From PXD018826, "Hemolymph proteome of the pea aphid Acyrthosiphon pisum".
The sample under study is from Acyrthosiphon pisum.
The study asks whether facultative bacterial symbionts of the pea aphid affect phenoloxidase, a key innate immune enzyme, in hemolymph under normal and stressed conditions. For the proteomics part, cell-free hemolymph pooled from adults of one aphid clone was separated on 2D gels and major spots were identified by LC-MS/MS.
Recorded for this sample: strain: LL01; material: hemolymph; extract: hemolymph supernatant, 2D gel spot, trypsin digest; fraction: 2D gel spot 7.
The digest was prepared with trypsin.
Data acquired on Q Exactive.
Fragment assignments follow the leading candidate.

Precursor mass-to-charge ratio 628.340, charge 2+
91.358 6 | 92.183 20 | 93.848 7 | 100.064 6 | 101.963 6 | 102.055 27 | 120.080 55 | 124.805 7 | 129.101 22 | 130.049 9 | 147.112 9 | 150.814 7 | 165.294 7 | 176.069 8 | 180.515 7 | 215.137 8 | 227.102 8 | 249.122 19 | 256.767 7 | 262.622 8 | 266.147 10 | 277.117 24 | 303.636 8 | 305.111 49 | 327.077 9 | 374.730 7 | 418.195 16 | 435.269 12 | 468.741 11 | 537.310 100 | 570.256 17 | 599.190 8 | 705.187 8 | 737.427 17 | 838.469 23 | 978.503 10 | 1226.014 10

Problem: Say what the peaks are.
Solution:
immonium E 102.055
immonium F 120.080
b_1 176.069
internal LT 215.137
internal PPA 266.147
a_2 277.117
b_2 305.111
b_3 418.195
y_5 537.310
y_7 737.427
y_8 838.469

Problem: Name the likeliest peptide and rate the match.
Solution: [+27.9949]-FELTSIPPAPR (90%)